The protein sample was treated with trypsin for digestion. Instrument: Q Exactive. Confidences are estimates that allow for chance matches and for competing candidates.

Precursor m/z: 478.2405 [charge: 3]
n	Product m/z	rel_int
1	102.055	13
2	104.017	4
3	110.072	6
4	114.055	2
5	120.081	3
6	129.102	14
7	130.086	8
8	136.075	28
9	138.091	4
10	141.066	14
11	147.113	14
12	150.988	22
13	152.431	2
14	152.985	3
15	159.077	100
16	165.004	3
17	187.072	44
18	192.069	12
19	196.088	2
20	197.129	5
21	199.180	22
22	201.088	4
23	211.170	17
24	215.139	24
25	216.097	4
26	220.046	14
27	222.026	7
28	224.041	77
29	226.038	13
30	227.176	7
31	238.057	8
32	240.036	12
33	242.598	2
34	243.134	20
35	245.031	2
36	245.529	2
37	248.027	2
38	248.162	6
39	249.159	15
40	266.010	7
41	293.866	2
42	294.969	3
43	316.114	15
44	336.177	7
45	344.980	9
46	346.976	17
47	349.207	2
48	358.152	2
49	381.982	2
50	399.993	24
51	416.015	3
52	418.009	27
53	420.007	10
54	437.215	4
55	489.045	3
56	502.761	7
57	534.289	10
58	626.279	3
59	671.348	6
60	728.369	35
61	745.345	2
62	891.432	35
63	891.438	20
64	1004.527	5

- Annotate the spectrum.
  147.113: y1, 248.162: y2, 349.207: y3, 534.289: y5, 671.348: y6, 336.177: y6 2+, 728.369: y7, 891.432: y8, 502.761: y9 2+, 187.072: b2, 316.114: b3, 129.102: y1-H2O, 130.086: y1-NH3, 437.215: y8-H2O 2+, 159.077: a2, 199.180: internal-II-CO, 201.088: internal-AE, 215.139: internal-EI-CO, 227.176: internal-II, 243.134: internal-EI, 358.152: internal-YGH, 102.055: immonium E, 110.072: immonium H, 136.075: immonium Y

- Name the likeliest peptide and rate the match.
  DAEIIYGHNATTK [99%]

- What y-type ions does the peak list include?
  y1, y2, y3, y5, y6, y7, y8 and y9.